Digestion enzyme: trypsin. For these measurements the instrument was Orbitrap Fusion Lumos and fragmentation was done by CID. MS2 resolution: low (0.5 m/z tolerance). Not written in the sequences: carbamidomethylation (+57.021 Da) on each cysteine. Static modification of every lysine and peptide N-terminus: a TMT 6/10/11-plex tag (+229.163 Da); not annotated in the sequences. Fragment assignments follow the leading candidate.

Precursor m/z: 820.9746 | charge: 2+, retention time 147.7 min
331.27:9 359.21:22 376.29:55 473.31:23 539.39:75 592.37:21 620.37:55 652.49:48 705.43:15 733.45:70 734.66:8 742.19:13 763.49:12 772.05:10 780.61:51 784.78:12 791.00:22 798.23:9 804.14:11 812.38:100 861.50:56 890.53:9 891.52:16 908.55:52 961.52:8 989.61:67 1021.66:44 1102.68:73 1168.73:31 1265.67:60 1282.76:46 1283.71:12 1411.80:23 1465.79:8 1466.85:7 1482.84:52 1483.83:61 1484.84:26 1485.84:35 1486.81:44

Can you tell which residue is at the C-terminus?
K, that is, lysine.

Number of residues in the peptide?
Peptide length = 9 residues.

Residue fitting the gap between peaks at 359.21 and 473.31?
gap=114.10; residue=asparagine (N); residue mass=114.04

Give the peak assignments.
376.29 → y1
539.39 → y2
652.49 → y3
780.61 → y4
908.55 → y5
1021.66 → y6
1168.73 → y7
1282.76 → y8
359.21 → b1
473.31 → b2
620.37 → b3
733.45 → b4
861.50 → b5
989.61 → b6
1102.68 → b7
1265.67 → b8
763.49 → y4-NH3
890.53 → y5-H2O
891.52 → y5-NH3
331.27 → a1
592.37 → a3
705.43 → a4
961.52 → a6
812.38 → p-H2O²⁺
1283.71 → y8 iso1

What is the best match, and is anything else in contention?
ENFLQQLYK
Assignment confidence: 99%

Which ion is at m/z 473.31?
For m/z 473.31, the assignment is b2: the first 2 residues (EN), charge 1+.